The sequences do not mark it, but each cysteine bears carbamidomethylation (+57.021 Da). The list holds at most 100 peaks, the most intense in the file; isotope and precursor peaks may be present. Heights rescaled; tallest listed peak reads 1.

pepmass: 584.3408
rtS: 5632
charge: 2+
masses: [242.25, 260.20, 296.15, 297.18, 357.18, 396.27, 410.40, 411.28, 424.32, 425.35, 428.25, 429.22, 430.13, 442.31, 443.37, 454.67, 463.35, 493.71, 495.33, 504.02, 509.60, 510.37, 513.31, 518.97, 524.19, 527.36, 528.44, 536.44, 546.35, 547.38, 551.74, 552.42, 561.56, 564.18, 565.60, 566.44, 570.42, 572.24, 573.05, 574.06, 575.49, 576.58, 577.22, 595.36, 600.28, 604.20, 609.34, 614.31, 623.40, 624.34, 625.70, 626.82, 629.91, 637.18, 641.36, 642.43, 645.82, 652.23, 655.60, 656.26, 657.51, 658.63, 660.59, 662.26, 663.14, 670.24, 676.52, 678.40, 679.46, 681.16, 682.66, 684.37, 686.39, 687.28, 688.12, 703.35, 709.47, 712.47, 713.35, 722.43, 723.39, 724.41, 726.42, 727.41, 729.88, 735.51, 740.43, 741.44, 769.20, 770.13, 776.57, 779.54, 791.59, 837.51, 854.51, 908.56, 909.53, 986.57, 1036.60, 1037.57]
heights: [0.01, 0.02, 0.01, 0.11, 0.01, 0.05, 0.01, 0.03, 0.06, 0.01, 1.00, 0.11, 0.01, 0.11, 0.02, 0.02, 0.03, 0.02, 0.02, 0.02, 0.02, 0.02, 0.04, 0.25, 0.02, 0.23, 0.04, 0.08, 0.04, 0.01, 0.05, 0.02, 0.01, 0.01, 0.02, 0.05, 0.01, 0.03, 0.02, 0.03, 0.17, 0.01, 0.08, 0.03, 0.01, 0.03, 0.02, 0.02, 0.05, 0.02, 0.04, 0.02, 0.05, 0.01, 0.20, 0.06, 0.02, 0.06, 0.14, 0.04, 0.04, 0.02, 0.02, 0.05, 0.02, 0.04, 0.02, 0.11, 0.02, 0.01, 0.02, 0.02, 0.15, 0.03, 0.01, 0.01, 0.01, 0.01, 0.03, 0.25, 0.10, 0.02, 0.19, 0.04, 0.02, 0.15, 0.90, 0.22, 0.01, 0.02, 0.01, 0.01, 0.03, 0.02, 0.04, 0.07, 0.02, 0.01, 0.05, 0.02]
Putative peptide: LTVGAAQVPAQL (near certain)
Molecular formula: C52H90N14O16; Theoretical neutral mass: 1166.6659 Da; Precursor mass error: +1.0 ppm; Cleavages seen: 6 of 11; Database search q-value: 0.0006; Observed mass: 1166.667 Da; Cleavage: one end was not made by the enzyme
Peaks accounted for:
* 260.20 = y2
* 428.25 = y4
* 527.36 = y5
* 726.42 = y7
* 854.51 = y9
* 442.31 = b5
* 513.31 = b6
* 641.36 = b7
* 740.43 = b8
* 908.56 = b10
* 411.28 = y4-17
* 510.37 = y5-17
* 297.18 = b3-17
* 424.32 = b5-18
* 623.40 = b7-18
* 722.43 = b8-18
* 575.49 = p-18^2
* 425.35 = b5-18 isotope
* 429.22 = y4 isotope
* 443.37 = b5 isotope
* 528.44 = y5 isotope
* 642.43 = b7 isotope
* 727.41 = y7 isotope
* 741.44 = b8 isotope
* 909.53 = b10 isotope

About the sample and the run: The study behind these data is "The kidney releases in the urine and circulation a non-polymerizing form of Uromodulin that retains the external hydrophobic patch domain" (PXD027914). The sample derives from Homo sapiens. Proteolysis was carried out with trypsin. Spectra were acquired by CID fragmentation. MS2 resolution: low (0.5 m/z tolerance).